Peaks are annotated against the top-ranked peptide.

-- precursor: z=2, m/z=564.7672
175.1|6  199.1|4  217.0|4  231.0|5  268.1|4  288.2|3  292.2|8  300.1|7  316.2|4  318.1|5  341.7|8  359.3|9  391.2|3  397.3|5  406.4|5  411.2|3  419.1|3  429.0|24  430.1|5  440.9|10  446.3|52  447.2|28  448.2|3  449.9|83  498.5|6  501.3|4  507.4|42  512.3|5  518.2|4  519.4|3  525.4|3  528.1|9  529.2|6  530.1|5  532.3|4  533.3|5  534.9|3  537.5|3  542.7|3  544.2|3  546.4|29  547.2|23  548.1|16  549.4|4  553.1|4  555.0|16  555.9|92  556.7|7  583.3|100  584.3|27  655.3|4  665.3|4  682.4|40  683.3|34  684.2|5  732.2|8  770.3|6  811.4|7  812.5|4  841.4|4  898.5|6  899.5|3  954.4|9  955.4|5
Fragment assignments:
- 175.1: y1 +R
- 288.2: y2 +I
- 359.3: y3 +A
- 446.3: y4 +S
- 583.3: y5 +H
- 292.2: y5 2+
- 682.4: y6 +V
- 341.7: y6 2+
- 811.4: y7 +E
- 898.5: y8 +S
- 449.9: y8 2+
- 507.4: y9 2+ +D
- 231.0: b2 +DD
- 318.1: b3 +S
- 447.2: b4 +E
- 546.4: b5 +V
- 770.3: b7 +HS
- 841.4: b8 +A
- 954.4: b9 +I
- 440.9: y8-H2O 2+
- 300.1: b3-H2O
- 429.0: b4-H2O
- 528.1: b5-H2O
- 419.1: a4
- 518.2: a5
- 655.3: a6
- 555.9: precursor-H2O 2+
- 430.1: b4-H2O iso1
- 448.2: b4 iso1
- 584.3: y5 iso1
- 812.5: y7 iso1
- 899.5: y8 iso1
- 955.4: b9 iso1
Top hit: DDSEVHSAIR
Certainty: near certain
Mods: none
Elemental formula: C45H73N15O19
Calculated monoisotopic mass: 1127.5207 Da
Share of listed intensity explained: 76%
Backbone bonds with an ion: 9 of 9

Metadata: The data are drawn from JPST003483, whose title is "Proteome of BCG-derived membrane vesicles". The sample comes from Mycobacterium tuberculosis variant bovis BCG. Experimental condition: strain: BCG; material: membrane vesicles; extract: SDS-PAGE in-gel tryptic digest. The protein sample was treated with trypsin for digestion. Note that the instrument was LTQ Orbitrap Velos Pro. Low-resolution MS/MS; allow 0.5 m/z on fragment masses.